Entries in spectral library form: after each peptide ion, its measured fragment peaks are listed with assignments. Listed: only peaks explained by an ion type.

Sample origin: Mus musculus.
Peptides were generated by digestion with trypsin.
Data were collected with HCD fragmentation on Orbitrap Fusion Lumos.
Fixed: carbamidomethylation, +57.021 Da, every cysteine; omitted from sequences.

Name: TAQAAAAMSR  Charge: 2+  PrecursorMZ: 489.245
'145.097': 36 [a2]
'173.092': 25 [b2]
'175.119': 22 [y1]
'200.103': 18 [int. AQ]
'262.151': 9 [y2]
'301.152': 17 [b3]
'372.189': 8 [b4]
'393.191': 10 [y3]
'394.196': 46 [y8-18^2]
'464.228': 37 [y4]
'480.239': 11 [p-18^2]
'535.265': 39 [y5]
'606.301': 68 [y6]
'677.341': 100 [y7]
'788.367': 21 [y8-17]
'805.395': 41 [y8]
Assignment confidence: 99%

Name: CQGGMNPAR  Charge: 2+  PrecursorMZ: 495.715
'133.043': 22 [a1]
'175.119': 43 [y1]
'289.095': 16 [b2]
'343.211': 23 [y3]
'457.252': 17 [y4]
'645.307': 13 [y6]
'702.335': 100 [y7]
'813.370': 12 [y8-17]
Assignment confidence: 99%

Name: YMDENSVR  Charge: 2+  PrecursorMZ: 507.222
'136.076': 47 [immonium Y]
'175.119': 17 [y1]
'267.116': 60 [a2]
'458.237': 6 [y4-17]
'604.306': 18 [y5]
'719.331': 100 [y6]
'850.370': 35 [y7]
Assignment confidence: 99%